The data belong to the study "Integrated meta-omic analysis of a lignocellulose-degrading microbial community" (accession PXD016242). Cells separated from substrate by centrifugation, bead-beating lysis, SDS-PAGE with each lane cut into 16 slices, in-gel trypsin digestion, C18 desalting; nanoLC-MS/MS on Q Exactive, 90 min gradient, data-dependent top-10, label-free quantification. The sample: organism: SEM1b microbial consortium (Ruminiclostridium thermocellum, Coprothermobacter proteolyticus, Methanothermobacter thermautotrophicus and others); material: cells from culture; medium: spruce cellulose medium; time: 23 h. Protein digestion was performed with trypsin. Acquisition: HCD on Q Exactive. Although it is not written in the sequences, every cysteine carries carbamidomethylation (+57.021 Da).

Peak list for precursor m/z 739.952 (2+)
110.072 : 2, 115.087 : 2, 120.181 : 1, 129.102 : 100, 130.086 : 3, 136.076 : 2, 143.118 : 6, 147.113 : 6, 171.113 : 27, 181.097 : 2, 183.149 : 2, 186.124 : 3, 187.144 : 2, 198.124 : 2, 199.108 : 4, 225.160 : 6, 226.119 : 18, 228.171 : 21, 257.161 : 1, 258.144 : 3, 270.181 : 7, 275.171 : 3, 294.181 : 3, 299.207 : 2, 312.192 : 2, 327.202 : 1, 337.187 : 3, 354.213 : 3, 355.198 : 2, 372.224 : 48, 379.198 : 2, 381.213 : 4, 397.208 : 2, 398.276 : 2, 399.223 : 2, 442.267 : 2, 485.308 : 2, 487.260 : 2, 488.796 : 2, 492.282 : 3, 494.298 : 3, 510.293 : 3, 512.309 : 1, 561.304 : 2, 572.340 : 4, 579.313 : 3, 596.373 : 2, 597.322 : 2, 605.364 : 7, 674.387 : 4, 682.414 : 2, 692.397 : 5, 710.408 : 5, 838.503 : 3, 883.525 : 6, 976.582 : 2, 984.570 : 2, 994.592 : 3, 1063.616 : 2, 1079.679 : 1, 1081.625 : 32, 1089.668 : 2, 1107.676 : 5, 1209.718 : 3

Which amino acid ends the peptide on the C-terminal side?
K (lysine).

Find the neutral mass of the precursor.
1477.889 Da, found by subtracting 1.00728 from the m/z and multiplying the difference by 2.

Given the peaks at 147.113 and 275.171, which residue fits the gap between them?
The match is glutamine (Q): gap 128.058, residue mass 128.059.

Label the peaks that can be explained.
y1 +K 147.113, y2 +Q 275.171, y3 +P 372.224, y4 +I 485.308, y5 +S 572.340, y8 +PTI 883.525, y8^2 442.267, y9 +T 984.570, y10 +P 1081.625, y11 +K 1209.718, y11^2 605.364, b2 +VA 171.113, b3 +V 270.181, b4 +K 398.276, b6 +PT 596.373, b10 994.592, b11 +I 1107.676, y1-H2O 129.102, y1-NH3 130.086, y2-H2O 257.161, y2-NH3 258.144, y3-H2O 354.213, y3-NH3 355.198, y10-H2O 1063.616, b10-H2O 976.582, b10-H2O^2 488.796, b11-H2O 1089.668, a2 143.118, a11 1079.679, internal-PT-H2O 181.097, internal-PQ-CO 198.124, internal-PT 199.108, internal-PQ 226.119, internal-VK 228.171, internal-PTI-H2O 294.181, internal-AVK 299.207, internal-PTI 312.192, internal-KPT 327.202, internal-PTPT 397.208, internal-PTIS 399.223, internal-PTPTI 510.293, internal-PTISI 512.309, internal-PTPTIS 597.322

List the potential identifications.
VAVKPTPTISIPQK [very strong, 99%]

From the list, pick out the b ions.
b2, b3, b4, b6, b10 and b11.

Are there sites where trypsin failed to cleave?
No, none.

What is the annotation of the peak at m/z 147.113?
Peak m/z 147.113 -> y1: the last residue (K), charge 1+.

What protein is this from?
Chorismate synthase (aroC, A3DDD8, Acetivibrio thermocellus), residues 319 to 332.